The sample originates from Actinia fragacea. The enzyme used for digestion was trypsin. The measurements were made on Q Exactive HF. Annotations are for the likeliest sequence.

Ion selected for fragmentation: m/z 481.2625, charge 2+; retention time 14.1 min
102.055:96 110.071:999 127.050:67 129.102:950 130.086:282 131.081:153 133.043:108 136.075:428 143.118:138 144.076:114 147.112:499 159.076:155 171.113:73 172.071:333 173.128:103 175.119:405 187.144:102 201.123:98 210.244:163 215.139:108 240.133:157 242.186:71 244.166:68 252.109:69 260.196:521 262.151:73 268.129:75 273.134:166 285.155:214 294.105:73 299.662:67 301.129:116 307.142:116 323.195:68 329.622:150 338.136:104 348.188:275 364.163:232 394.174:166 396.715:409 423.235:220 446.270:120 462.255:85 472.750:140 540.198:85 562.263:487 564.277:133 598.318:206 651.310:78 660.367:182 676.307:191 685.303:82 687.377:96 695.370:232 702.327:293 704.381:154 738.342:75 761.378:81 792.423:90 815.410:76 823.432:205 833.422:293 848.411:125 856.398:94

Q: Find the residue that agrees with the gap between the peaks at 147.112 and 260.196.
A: Observed difference: 113.084. Matching residue: leucine or isoleucine (L/I). Residue mass: 113.084.

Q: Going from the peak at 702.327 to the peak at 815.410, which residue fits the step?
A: The step is 113.083; leucine or isoleucine (L/I) has residue mass 113.084 and matches it.

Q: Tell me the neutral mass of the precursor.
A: 960.510 Da; that is (m/z − 1.00728) times 2.

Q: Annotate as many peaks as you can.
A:
147.112  y1
260.196  y2
462.255  y4
704.381  y6
833.422  y7
702.327  b6
815.410  b7
129.102  y1-18
130.086  y1-17
242.186  y2-18
240.133  b2-18
685.303  b6-17
472.750  parent-17^2
102.055  imm. E

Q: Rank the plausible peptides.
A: KEEISDLK 0.98